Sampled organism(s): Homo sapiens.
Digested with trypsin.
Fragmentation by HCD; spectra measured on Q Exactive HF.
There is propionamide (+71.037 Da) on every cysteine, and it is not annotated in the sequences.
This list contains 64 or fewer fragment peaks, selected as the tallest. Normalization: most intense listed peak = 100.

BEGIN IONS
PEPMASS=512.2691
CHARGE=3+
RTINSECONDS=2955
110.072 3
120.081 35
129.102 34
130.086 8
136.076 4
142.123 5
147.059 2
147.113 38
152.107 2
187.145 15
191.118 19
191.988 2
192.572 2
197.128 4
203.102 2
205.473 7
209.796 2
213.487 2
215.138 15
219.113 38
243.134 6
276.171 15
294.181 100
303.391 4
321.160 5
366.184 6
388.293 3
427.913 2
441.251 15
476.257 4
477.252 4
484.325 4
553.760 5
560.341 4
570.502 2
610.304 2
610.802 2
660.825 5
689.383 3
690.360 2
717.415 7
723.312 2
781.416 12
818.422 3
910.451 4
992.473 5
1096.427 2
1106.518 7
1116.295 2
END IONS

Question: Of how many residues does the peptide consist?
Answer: Length: 13 residues.

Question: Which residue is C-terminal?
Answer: The residue is lysine (K).

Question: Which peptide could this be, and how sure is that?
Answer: LTTINCEEGDKLK, probability 99%

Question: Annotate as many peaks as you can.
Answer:
  147.113 y1 +K
  388.293 y3 +KL
  560.341 y5 +GD
  689.383 y6 +E
  818.422 y7 +E
  992.473 y8 +C
  1106.518 y9 +N
  553.760 y9^2
  610.304 y10^2 +I
  660.825 y11^2 +T
  215.138 b2 +LT
  129.102 y1-18
  130.086 y1-17
  197.128 b2-18
  187.145 a2
  610.802 y10^2 isotope

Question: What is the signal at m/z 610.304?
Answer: The ion observed at m/z 610.304 is y10^2. It represents the last 10 residues (INCEEGDKLK), charge 2+.

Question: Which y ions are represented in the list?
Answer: y1, y3, y5, y6, y7, y8, y9, y10 and y11.